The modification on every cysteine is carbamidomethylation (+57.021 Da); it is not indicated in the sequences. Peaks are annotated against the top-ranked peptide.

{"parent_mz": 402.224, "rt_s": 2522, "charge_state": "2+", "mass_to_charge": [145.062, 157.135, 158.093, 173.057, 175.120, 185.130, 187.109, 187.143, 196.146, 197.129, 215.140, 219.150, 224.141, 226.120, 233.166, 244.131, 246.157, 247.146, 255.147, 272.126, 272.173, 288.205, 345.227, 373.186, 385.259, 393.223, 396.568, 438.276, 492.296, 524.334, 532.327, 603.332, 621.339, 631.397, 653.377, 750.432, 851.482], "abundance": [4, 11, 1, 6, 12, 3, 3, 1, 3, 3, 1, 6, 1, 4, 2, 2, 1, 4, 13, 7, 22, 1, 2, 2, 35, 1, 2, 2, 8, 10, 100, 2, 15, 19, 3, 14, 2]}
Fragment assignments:
* 175.120 = y1
* 272.173 = y2
* 385.259 = y3
* 532.327 = y4
* 631.397 = y5
* 173.057 = b2
* 272.126 = b3
* 158.093 = y1-NH3
* 255.147 = y2-NH3
* 145.062 = a2
* 244.131 = a3
* 393.223 = prec-H2O++
* 219.150 = internal VF-CO
* 247.146 = internal VF
Ranking:
* GDVFIPR [0.99]
Chemical formula: C37H58N10O10
Calculated mass: 802.4337 Da
Share of listed intensity explained: 70%
Bonds covered: 5 of 6
Source protein: Nephronectin (NPNT, Q6UXI9)
Position in protein: 383-389
Species: Homo sapiens
Observed mass: 802.433 Da

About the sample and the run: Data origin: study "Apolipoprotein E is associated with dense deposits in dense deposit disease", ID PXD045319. Sample species: Homo sapiens. The proteins had been digested by trypsin.